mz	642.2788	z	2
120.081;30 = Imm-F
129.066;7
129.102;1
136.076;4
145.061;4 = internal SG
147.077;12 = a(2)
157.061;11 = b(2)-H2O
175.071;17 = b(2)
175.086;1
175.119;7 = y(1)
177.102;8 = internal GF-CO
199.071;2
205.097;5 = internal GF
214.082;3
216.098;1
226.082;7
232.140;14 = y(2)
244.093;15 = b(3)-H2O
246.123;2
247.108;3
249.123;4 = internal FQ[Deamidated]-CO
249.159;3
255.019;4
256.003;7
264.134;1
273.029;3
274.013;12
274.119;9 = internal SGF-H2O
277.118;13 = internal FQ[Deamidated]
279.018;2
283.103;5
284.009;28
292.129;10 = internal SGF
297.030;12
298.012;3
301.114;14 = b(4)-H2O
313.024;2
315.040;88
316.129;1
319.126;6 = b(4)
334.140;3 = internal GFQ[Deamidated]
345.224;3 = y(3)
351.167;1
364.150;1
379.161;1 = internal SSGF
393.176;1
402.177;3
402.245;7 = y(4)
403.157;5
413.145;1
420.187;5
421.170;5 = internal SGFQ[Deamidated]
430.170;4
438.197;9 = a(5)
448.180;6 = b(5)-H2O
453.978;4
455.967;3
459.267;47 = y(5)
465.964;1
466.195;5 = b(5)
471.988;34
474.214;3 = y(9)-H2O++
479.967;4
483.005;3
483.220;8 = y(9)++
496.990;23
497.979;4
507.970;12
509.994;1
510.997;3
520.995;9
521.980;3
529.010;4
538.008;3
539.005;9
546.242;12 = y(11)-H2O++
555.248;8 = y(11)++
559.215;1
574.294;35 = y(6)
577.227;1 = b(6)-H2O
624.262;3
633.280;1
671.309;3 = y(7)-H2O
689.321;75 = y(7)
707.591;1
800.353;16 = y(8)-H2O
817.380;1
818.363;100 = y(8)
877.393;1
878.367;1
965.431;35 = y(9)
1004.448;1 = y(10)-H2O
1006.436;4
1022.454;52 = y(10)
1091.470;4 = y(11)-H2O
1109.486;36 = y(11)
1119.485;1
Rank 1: SSSGFQ[Deamidated]DDGGLGR, 99%
Modified residues: deamidation on Q6 | Mass error: +0.4 ppm | Matched intensity: 64% | Bond coverage: 11 of 12 | From protein: Cancer/testis antigen 55 (CT55, Q8WUE5) | Species: Homo sapiens | Measured neutral mass: 1282.543 Da

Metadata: The material is from Homo sapiens. Enzyme used for proteolysis: trypsin. Note that fragmentation was by HCD.